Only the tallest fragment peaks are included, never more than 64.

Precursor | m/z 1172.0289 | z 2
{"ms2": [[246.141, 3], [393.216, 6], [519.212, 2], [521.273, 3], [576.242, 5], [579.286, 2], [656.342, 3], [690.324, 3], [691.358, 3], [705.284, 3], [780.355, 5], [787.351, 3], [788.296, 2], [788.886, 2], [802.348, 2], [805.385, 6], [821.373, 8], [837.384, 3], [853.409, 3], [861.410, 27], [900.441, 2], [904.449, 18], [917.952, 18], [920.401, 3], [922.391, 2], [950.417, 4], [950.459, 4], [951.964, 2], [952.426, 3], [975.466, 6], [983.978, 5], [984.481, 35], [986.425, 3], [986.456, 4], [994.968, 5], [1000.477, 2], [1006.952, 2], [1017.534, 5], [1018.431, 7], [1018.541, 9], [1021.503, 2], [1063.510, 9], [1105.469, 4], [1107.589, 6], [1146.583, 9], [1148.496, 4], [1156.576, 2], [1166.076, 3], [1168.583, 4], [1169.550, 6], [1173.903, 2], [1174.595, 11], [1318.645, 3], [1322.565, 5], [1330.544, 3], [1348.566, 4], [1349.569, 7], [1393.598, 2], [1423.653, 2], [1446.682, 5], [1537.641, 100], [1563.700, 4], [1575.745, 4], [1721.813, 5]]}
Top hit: FAIDEGFGLASSGGNPDEDAAFR, 0.90
Mods: none
Molecular formula: C102H147N27O37
Calculated monoisotopic mass: 2342.0451 Da
Precursor mass error: -0.8 ppm
Bond coverage: 7 of 22
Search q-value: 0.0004
Measured neutral mass: 2342.043 Da
Specificity: one end was not made by the enzyme
Order not fixed by the main ion series: F1-F7, G13-N15, P16-E18, D19-R23
Ions assigned: 579.286 = y5+, 690.324 = y6-H2O+, 780.355 = b7+, 837.384 = b8+, 920.401 = y8+, 950.459 = b9+, 1021.503 = b10+, 1148.496 = y11+, 1322.565 = y13+, 1393.598 = y14+, 1423.653 = b15+, 1563.700 = y16+

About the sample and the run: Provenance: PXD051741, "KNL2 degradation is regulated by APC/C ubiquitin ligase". The sample was taken from Arabidopsis thaliana. Sample conditions: extract: IgG bead affinity purification, in-gel tryptic digest. The enzyme used for digestion was trypsin. What were the spectra measured on? maXis.